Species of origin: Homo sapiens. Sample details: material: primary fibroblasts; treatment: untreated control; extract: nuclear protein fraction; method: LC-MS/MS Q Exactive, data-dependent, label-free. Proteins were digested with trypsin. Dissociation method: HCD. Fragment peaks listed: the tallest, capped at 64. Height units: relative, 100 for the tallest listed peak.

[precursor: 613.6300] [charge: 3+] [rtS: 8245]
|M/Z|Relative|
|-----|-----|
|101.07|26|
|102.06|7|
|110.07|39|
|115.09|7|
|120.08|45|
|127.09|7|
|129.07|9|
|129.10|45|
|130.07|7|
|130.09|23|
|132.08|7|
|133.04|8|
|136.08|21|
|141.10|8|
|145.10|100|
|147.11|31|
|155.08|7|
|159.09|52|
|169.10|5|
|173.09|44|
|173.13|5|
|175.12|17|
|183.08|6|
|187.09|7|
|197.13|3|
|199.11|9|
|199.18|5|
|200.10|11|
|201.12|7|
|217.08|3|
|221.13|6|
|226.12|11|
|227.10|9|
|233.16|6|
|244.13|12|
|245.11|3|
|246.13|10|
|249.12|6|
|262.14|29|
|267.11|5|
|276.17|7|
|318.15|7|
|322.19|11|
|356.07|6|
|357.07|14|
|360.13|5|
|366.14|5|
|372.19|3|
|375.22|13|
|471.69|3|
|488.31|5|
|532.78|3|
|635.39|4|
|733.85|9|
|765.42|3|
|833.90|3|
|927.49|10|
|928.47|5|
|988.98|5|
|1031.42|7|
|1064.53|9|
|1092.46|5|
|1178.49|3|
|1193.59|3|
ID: TAAQC(+57.02)LEHYEFLLDK picked at isotope +1
Match probability: 85%
Formula: C82H124N20O26S
Theoretical neutral mass: 1836.8716 Da
Explained intensity: 65%
Observed mass: 1837.868 Da (M+1 peak)
Order not shown by the fragments: T1-A2, C5-L6, Y9-E10
Interpreted peaks:
101.07 → immonium Q
102.06 → immonium E
110.07 → immonium H
120.08 → immonium F
129.10 → y1-H2O
130.09 → y1-NH3
133.04 → immonium C(cam)
136.08 → immonium Y
145.10 → a2
147.11 → y1
155.08 → b2-H2O
173.09 → b2
200.10 → AQ internal
226.12 → b3-H2O
244.13 → b3
245.11 → y2-NH3
262.14 → y2
267.11 → EH internal
360.13 → AQC(+57.02) internal
372.19 → b4
375.22 → y3
488.31 → y4
532.78 → y8++
635.39 → y5
733.85 → y11++
927.49 → y7
1064.53 → y8
1193.59 → y9